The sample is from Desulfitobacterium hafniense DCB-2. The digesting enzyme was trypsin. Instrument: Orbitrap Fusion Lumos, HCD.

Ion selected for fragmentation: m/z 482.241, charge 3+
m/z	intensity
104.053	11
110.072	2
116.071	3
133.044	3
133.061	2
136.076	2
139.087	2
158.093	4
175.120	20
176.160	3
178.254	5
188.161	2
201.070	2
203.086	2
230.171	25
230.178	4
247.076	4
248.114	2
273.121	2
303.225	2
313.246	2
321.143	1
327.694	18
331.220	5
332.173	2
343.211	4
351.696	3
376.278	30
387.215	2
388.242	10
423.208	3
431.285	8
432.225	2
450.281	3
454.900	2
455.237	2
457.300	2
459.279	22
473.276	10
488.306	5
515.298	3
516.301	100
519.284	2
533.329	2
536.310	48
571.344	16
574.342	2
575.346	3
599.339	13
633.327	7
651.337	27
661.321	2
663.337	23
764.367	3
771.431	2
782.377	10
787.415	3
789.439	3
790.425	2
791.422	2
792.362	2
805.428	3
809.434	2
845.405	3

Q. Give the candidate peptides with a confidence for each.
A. [TMT6plex]-TGAGM[Oxidation]MDC[Carbamidomethyl]K[TMT6plex] (confident)

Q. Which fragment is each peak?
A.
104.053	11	Imm-M
110.072	2	unknown
116.071	3	unknown
133.044	3	Imm-C(cam)
133.061	2	unknown
136.076	2	unknown
139.087	2	unknown
158.093	4	unknown
175.120	20	unknown
176.160	3	unknown
178.254	5	unknown
188.161	2	unknown
201.070	2	unknown
203.086	2	unknown
230.171	25	intact tag
230.178	4	unknown
247.076	4	internal MD
248.114	2	unknown
273.121	2	unknown
303.225	2	a1
313.246	2	unknown
321.143	1	unknown
327.694	18	unknown
331.220	5	b1
332.173	2	unknown
343.211	4	unknown
351.696	3	unknown
376.278	30	y1
387.215	2	unknown
388.242	10	b2
423.208	3	unknown
431.285	8	a3
432.225	2	unknown
450.281	3	unknown
454.900	2	unknown
455.237	2	unknown
457.300	2	unknown
459.279	22	b3
473.276	10	unknown
488.306	5	a4
515.298	3	unknown
516.301	100	b4
519.284	2	y2-NH3
533.329	2	unknown
536.310	48	y2
571.344	16	unknown
574.342	2	unknown
575.346	3	unknown
599.339	13	b5-CH4SO
633.327	7	y3-H2O
651.337	27	y3
661.321	2	unknown
663.337	23	b5
764.367	3	y4-H2O
771.431	2	unknown
782.377	10	y4
787.415	3	unknown
789.439	3	unknown
790.425	2	unknown
791.422	2	unknown
792.362	2	unknown
805.428	3	unknown
809.434	2	unknown
845.405	3	b7-CH4SO

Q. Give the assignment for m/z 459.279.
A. That peak, m/z 459.279, is b3: the first 3 residues (TGA), charge 1+.

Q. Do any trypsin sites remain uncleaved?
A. No, none.

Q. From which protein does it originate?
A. Elongation factor Ts (tsf, B8FRG4), residues 16 to 24.